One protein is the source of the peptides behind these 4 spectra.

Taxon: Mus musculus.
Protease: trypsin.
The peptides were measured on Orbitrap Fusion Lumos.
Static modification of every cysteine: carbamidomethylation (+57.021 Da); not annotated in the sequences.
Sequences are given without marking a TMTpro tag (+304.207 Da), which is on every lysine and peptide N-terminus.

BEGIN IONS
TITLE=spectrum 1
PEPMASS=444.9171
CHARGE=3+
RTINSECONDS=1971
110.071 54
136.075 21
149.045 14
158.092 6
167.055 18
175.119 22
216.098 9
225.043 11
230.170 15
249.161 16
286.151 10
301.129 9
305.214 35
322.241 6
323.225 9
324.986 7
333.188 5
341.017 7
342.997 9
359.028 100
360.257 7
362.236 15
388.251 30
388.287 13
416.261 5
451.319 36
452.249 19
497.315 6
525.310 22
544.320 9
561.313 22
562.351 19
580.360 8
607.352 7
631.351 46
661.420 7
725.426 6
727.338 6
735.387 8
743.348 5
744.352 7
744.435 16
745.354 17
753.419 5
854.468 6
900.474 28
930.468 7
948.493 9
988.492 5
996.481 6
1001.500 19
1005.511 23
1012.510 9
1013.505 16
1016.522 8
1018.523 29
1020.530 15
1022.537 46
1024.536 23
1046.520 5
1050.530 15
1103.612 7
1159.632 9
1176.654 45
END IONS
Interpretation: M(ox)HLSQIQR - 0.99
Peak annotations: H immonium (110.071); y1-NH3 (158.092); y1 (175.119); y2-NH3 (286.151); whole tag (305.214); y3 (416.261); b1 (452.249); b2-CH4SO (525.310); y4 (544.320); a2 (561.313); y5 (631.351); b4-CH4SO (725.426); y6 (744.435)

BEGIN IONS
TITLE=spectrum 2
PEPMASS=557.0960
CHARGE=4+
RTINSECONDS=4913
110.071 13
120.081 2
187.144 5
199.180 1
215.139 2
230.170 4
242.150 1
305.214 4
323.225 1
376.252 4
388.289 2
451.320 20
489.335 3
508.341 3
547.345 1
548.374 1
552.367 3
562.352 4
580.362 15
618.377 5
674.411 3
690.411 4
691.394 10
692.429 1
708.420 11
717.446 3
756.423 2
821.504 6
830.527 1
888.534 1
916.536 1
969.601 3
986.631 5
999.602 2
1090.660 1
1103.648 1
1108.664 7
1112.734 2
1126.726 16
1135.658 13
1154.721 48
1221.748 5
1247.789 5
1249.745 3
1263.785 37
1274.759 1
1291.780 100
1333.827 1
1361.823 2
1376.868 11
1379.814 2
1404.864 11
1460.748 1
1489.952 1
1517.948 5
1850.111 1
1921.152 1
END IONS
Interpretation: ALEVIRPAHILQEK - 0.99
Peak annotations: H immonium (110.071); int LQ (242.150); whole tag (305.214); b1 (376.252); y1 (451.320); b2 (489.335); y2-H2O (562.352); y2 (580.362); b3 (618.377); y3-H2O (690.411); y3-NH3 (691.394); y3 (708.420); b4 (717.446); y4 (821.504); b5 (830.527); b6-NH3 (969.601); b6 (986.631); a8 (1126.726); b8 (1154.721); a9 (1263.785); b9-NH3 (1274.759); b9 (1291.780); a10 (1376.868); b10 (1404.864); a11 (1489.952); b11 (1517.948); y13 (1850.111)

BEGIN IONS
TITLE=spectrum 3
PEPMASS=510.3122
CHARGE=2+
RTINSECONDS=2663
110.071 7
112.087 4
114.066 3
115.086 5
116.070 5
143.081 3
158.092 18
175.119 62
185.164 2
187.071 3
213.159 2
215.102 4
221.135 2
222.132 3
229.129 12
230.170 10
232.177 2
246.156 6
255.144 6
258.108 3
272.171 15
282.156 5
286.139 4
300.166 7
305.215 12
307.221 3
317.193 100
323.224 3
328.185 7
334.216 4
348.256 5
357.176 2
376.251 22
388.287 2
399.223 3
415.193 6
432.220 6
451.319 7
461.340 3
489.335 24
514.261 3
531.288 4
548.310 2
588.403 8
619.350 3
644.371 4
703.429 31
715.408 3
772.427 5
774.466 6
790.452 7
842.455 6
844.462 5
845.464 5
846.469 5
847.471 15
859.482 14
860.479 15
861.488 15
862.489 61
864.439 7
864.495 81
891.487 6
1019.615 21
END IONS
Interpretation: AIVDAAR - 0.99
Peak annotations: R-NH3 immonium (112.087); int AA-CO (115.086); int AA (143.081); y1-NH3 (158.092); y1 (175.119); int IV-CO (185.164); int DA (187.071); int IV (213.159); int VD (215.102); y2-NH3 (229.129); y2 (246.156); int DAA (258.108); int VDA (286.139); y3-NH3 (300.166); whole tag (305.215); y3 (317.193); int IVD (328.185); a1 (348.256); int VDAA (357.176); b1 (376.251); int IVDA (399.223); y4-NH3 (415.193); y4 (432.220); a2 (461.340); b2 (489.335); y5-NH3 (514.261); y5 (531.288); b3 (588.403); y6 (644.371); b4 (703.429); b5 (774.466); precursor (1019.615)

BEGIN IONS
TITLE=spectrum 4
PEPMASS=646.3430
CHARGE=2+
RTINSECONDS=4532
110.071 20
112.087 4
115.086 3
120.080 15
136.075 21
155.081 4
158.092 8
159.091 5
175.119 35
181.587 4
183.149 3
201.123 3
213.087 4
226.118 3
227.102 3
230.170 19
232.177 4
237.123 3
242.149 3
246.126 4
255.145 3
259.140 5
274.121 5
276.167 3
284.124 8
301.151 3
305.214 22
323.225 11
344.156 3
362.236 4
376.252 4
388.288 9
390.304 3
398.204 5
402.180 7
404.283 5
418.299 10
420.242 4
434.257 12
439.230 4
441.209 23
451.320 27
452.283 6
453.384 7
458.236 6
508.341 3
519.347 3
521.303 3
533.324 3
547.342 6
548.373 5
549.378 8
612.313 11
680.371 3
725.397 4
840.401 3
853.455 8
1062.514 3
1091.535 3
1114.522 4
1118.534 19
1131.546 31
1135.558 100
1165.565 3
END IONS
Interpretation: FCLQYTR - 0.99
Peak annotations: R-NH3 immonium (112.087); F immonium (120.080); Y immonium (136.075); y1-NH3 (158.092); y1 (175.119); y2-NH3 (259.140); y2 (276.167); whole tag (305.214); int CLQ (402.180); y3 (439.230); b1 (452.283); b2 (612.313); y5 (680.371); b3 (725.397); y6 (840.401); b4 (853.455)

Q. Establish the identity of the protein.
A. Eukaryotic translation initiation factor 3 subunit A (Eif3a, P23116).

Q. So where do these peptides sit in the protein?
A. FCLQYTR (184-190), MHLSQIQR (203-210), AIVDAAR (470-476), ALEVIRPAHILQEK (533-546).

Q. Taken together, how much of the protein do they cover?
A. Sequence coverage is 3% (36 of 1344 residues).